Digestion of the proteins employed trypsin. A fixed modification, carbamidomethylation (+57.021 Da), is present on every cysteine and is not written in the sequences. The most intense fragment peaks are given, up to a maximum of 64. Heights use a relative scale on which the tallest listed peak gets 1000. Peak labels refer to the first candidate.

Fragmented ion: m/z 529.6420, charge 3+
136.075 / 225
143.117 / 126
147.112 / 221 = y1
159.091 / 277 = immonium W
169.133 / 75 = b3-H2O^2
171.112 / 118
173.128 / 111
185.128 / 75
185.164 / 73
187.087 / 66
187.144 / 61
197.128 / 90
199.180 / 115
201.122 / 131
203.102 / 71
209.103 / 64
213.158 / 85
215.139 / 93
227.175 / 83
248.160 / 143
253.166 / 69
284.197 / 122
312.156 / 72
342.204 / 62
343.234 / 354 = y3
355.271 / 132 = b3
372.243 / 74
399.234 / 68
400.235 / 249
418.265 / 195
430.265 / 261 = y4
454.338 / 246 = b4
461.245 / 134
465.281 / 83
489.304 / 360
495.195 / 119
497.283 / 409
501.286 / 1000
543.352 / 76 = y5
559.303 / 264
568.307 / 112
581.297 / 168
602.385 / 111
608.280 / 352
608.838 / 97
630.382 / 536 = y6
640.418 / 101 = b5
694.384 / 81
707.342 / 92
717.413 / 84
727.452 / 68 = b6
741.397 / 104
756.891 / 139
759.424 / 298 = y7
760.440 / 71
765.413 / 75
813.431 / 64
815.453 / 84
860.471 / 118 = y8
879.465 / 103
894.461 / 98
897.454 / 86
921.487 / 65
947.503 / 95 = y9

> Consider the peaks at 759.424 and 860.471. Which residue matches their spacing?
Measured gap 101.047 versus residue mass 101.048: a match to threonine (T).

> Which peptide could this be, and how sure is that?
KLIVWSTESLSPVK, confident, 99%

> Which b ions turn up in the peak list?
b3, b4, b5 and b6.